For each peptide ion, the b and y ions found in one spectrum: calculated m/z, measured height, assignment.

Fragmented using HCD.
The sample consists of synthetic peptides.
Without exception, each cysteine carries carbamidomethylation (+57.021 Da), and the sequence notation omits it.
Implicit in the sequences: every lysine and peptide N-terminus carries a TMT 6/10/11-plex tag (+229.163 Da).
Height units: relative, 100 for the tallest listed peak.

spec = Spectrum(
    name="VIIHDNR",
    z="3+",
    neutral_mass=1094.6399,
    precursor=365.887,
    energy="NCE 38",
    ions=[
    (175.119, 28, "y1"),
    (271.128, 15, "y4++"),
    (289.162, 77, "y2"),
    (329.239, 100, "b1"),
    (404.189, 26, "y3"),
    (442.323, 75, "b2"),
    (541.248, 19, "y4"),
    (555.407, 16, "b3"),
    (654.332, 6, "y5"),
    (767.416, 2, "y6")
]
)

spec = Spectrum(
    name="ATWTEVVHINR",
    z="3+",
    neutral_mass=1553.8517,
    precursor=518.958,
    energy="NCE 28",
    ions=[
    (175.119, 7, "y1"),
    (270.156, 52, "y4++"),
    (289.162, 13, "y2"),
    (301.207, 2, "b1"),
    (319.690, 29, "y5++"),
    (369.224, 20, "y6++"),
    (402.246, 47, "y3"),
    (433.746, 7, "y7++"),
    (484.270, 8, "y8++"),
    (539.305, 100, "y4"),
    (577.314, 17, "b8++"),
    (588.334, 18, "b3"),
    (627.833, 1, "y10++"),
    (633.856, 5, "b9++"),
    (638.373, 59, "y5"),
    (689.382, 17, "b4"),
    (690.877, 3, "b10++"),
    (737.442, 20, "y6"),
    (818.425, 65, "b5"),
    (866.484, 10, "y7"),
    (917.493, 29, "b6"),
    (967.532, 2, "y8"),
    (1016.561, 16, "b7")
]
)

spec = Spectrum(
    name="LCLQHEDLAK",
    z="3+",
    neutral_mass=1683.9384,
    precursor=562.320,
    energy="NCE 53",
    ions=[
    (343.254, 61, "b1"),
    (376.276, 25, "y1"),
    (447.313, 20, "y2"),
    (503.285, 100, "b2"),
    (560.397, 9, "y3"),
    (616.369, 20, "b3"),
    (675.424, 5, "y4"),
    (744.428, 14, "b4"),
    (804.466, 2, "y5")
]
)

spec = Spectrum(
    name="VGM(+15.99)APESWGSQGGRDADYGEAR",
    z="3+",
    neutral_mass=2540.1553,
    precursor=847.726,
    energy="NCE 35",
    ions=[
    (175.119, 29, "y1"),
    (246.156, 71, "y2"),
    (329.239, 25, "b1"),
    (386.260, 11, "b2"),
    (432.220, 4, "y4"),
    (533.295, 7, "b3"),
    (595.283, 100, "y5"),
    (604.333, 14, "b4"),
    (710.310, 7, "y6"),
    (781.348, 21, "y7"),
    (812.859, 7, "y15++"),
    (830.428, 7, "b6"),
    (856.375, 25, "y16++"),
    (880.915, 4, "b15++"),
    (896.374, 11, "y8"),
    (917.460, 7, "b7"),
    (969.422, 25, "y18++"),
    (973.947, 21, "b17++"),
    (1004.941, 18, "y19++"),
    (1052.476, 7, "y9"),
    (1106.969, 4, "y21++"),
    (1148.510, 11, "b20++"),
    (1184.029, 4, "b21++")
]
)